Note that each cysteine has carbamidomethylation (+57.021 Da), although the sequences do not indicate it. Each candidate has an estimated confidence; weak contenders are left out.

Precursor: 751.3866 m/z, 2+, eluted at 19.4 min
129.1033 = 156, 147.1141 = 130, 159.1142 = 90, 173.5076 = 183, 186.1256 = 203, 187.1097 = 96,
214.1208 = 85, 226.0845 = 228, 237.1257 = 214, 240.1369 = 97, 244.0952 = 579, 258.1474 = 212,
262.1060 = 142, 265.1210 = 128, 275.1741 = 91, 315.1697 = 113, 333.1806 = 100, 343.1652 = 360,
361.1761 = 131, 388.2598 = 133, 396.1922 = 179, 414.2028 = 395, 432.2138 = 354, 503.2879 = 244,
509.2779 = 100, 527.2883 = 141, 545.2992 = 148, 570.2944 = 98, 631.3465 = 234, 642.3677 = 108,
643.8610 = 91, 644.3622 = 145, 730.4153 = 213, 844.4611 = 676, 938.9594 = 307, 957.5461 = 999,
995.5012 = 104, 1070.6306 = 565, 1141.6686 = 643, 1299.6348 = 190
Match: KVWLDPNETSEIA
Confidence: low
Labelled peaks: 642.3677 = b5+ | 1299.6348 = b11+

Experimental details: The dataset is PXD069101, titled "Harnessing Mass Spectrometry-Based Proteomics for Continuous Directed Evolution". Organism: Saccharomyces cerevisiae. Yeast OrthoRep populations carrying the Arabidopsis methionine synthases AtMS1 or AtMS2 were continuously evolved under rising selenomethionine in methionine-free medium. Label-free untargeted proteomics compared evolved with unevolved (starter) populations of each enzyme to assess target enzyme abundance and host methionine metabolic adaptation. The sample: method: nano C18 LC, Orbitrap Fusion DDA, label-free. Cleaved with trypsin. Fragmentation by HCD.